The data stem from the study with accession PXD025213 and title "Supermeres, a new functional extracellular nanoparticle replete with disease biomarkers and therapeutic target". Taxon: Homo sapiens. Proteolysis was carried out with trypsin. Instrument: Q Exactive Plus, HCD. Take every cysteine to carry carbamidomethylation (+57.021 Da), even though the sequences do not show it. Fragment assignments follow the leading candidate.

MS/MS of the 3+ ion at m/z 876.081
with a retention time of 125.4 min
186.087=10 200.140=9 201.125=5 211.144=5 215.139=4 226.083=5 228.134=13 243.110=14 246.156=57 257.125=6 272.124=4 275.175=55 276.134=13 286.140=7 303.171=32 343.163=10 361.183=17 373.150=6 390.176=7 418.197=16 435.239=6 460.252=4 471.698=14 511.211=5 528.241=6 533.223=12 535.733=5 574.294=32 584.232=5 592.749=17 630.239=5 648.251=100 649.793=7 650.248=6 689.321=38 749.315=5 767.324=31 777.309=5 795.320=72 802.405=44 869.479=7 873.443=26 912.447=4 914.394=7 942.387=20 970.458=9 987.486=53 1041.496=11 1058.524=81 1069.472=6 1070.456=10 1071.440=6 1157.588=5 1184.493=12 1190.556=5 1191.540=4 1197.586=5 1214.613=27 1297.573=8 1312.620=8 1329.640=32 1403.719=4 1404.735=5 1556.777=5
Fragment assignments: 246.156 y2 +AR, 361.183 y3 +D, 460.252 y4 +V, 574.294 y5 +N, 689.321 y6 +D, 802.405 y7 +L, 873.443 y8 +A, 987.486 y9 +N, 1058.524 y10 +A, 1157.588 y11 +V, 1214.613 y12 +G, 1329.640 y13 +D, 1556.777 y15 +NL, 303.171 b2 +[Delta:H(2)C(2)]-IY, 418.197 b3 +D, 533.223 b4 +D, 648.251 b5 +D, 795.320 b6 +F, 942.387 b7 +F, 1070.456 b8 +Q, 1184.493 b9 +N, 1297.573 b10 +L, 970.458 y9-NH3, 1041.496 y10-NH3, 1197.586 y12-NH3, 1312.620 y13-NH3, 630.239 b5-H2O, 777.309 b6-H2O, 275.175 a2, 767.324 a6, 914.394 a7, 186.087 internal-AN, 200.140 internal-NL-CO, 228.134 internal-NL, 243.110 internal-QN, 257.125 internal-ANA, 272.124 internal-DGV, 276.134 internal-FQ, 286.140 internal-LDG, 343.163 internal-NLD, 390.176 internal-FQN
Plausible peptides:
1. [Delta:H(2)C(2)]-IYDDDFFQNLDGVANALDNVDAR - 85%
Mods: an acetaldehyde adduct on the N-terminus
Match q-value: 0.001
From protein: Ubiquitin-like modifier-activating enzyme 1 (UBA1, P22314)
Location: 559-581
Taxon: Homo sapiens
Neutral mass: 2625.221 Da